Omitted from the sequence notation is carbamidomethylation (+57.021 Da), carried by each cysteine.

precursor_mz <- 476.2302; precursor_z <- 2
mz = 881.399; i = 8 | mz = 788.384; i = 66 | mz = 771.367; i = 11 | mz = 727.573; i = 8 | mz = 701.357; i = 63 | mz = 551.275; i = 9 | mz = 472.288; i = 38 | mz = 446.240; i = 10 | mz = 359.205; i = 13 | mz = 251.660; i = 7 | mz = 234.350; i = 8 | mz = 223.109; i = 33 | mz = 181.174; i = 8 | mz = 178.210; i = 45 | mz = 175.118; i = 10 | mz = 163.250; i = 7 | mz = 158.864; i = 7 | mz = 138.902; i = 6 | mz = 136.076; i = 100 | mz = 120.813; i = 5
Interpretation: YSNDISPR, very strong, 99%
Molecular formula: C40H62N12O15
Intensity explained: 72%
Bond coverage: 5 of 7
Neutral mass: 950.446 Da
Order not fixed by the main ion series: N3-D4, S6-P7
Interpreted peaks:
y1 +R: 175.118
y3 +SP: 359.205
y4 +I: 472.288
y6 +ND: 701.357
y7 +S: 788.384
y7-17: 771.367
a2: 223.109
imm Y: 136.076

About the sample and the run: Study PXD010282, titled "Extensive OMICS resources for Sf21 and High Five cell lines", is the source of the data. Species in the dataset: Spodoptera frugiperda and Trichoplusia ni. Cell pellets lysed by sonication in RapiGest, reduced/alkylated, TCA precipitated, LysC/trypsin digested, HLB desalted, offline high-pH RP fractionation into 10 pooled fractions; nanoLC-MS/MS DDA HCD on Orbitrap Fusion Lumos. Experimental condition: strain: High Five; material: cells; extract: tryptic peptides, high pH reversed-phase prefractionated; method: MaxQuant Andromeda peak list, HCD FTMS. Enzymatic digestion was performed using trypsin. The software merged each recognised isotope cluster into one peak at charge 1.